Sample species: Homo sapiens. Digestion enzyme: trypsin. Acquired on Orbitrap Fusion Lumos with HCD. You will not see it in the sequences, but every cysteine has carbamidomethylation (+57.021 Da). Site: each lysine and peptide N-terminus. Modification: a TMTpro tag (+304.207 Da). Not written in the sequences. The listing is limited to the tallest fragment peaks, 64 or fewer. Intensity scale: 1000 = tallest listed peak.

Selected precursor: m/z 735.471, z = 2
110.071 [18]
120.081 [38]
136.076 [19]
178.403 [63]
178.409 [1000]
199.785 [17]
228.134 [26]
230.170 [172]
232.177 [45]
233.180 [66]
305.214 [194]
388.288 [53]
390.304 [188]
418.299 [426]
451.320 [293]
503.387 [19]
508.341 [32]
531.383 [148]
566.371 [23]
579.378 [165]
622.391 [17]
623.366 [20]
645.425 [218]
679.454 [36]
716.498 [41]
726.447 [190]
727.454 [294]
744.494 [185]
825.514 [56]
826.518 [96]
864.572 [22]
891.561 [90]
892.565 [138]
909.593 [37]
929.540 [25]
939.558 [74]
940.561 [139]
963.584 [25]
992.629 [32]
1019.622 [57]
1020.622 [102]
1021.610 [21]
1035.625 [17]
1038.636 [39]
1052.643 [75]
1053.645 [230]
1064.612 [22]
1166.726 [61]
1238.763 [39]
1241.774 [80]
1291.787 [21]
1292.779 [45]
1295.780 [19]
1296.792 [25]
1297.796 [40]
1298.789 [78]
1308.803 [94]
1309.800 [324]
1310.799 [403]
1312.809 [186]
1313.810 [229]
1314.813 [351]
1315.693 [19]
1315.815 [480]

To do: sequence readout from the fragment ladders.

With a charge of 2+, the precursor at m/z 735.471 amounts to 1468.927 Da as a neutral molecule.

y series, read from the C-terminus, starting from water plus a proton (19.018):
y1 451.320: +432.302 = K(+304.21)
y2 579.378: +128.058 = Q
y3 726.447: +147.069 = F
y4 825.514: +99.067 = V
y5 939.558: +114.044 = N
y6 1052.643: +113.085 = L/I
Delta (MH+ - last y): 417.29 = L/I with the terminal +304.21

b series from the N-terminal end, starting value H+ (1.007):
b1 418.299: +417.292 = L/I with the terminal +304.21
b2 531.383: +113.084 = L/I
b3 645.425: +114.042 = N
b4 744.494: +99.069 = V
b5 891.561: +147.067 = F
b6 1019.622: +128.061 = Q
Spacing between the final b ion and MH+ minus water: 432.30 = K(+304.21)

We match the spectrum to ILNVFQK, calculated mass 1468.926 Da. Telling L from I takes more than these masses.

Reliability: very strong, 99%
Explained peaks: 120.08 is Imm-F | 305.21 is whole tag | 390.30 is a1 | 418.30 is b1 | 451.32 is y1 | 503.39 is a2 | 531.38 is b2 | 579.38 is y2 | 645.43 is b3 | 716.50 is a4 | 726.45 is y3 | 744.49 is b4 | 825.51 is y4 | 891.56 is b5 | 939.56 is y5 | 1019.62 is b6 | 1035.63 is y6-17 | 1052.64 is y6